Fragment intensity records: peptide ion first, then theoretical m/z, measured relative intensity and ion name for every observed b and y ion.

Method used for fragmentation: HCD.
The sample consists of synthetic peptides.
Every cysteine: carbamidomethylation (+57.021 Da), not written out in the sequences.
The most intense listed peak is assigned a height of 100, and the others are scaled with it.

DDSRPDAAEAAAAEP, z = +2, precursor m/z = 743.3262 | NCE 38
[
116.071 [91.7] (y1)
231.061 [3.1] (b2)
245.113 [2.2] (y2)
318.093 [1.3] (b3)
379.159 [1.7] (b7^2)
414.678 [18.1] (b8^2)
474.194 [12.0] (b4)
479.199 [78.1] (b9^2)
514.718 [100.0] (b10^2)
550.236 [24.2] (b11^2)
571.247 [1.9] (b5)
585.755 [2.0] (b12^2)
686.274 [19.3] (b6)
757.311 [14.0] (b7)
828.348 [29.0] (b8)
957.391 [66.9] (b9)
1012.458 [1.5] (y11)
1028.428 [40.9] (b10)
1099.465 [27.5] (b11)
1170.502 [17.4] (b12)
1241.539 [12.9] (b13)
1370.582 [13.1] (b14)
]

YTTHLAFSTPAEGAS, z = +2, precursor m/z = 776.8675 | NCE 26
[
106.050 [3.8] (y1)
177.087 [10.7] (y2)
234.108 [7.5] (y3)
265.118 [2.2] (b2)
363.151 [17.0] (y4)
417.711 [0.4] (b7^2)
434.188 [2.5] (y5)
503.225 [6.3] (b4)
511.751 [2.8] (b9^2)
531.241 [100.0] (y6)
560.277 [4.0] (b10^2)
595.796 [12.8] (b11^2)
616.309 [27.5] (b5)
632.289 [15.3] (y7)
644.812 [0.9] (y13^2)
660.317 [18.7] (b12^2)
687.346 [37.4] (b6)
688.828 [44.2] (b13^2)
719.321 [3.9] (y8)
724.346 [19.0] (b14^2)
834.414 [50.5] (b7)
866.389 [3.8] (y9)
921.446 [21.4] (b8)
937.426 [1.4] (y10)
1022.494 [58.2] (b9)
1050.510 [0.9] (y11)
1119.547 [1.6] (b10)
1187.569 [0.6] (y12)
1190.584 [28.2] (b11)
1288.617 [1.3] (y13)
1319.627 [25.0] (b12)
1376.648 [9.3] (b13)
1447.685 [0.6] (b14)
]

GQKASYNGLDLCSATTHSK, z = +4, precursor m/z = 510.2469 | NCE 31
[
147.113 [34.4] (y1)
186.087 [25.3] (b2)
234.145 [31.8] (y2)
371.204 [20.1] (y3)
446.203 [58.0] (y8^2)
472.251 [44.9] (y4)
502.745 [28.3] (y9^2)
517.749 [6.8] (b10^2)
560.259 [59.6] (y10^2)
573.299 [49.2] (y5)
574.291 [26.7] (b11^2)
616.801 [5.2] (y11^2)
618.300 [8.1] (y17^3)
635.315 [28.7] (b6)
644.336 [48.9] (y6)
645.311 [36.8] (y12^2)
731.368 [100.0] (y7)
806.379 [17.5] (b8)
891.399 [81.3] (y8)
1119.510 [7.1] (y10)
]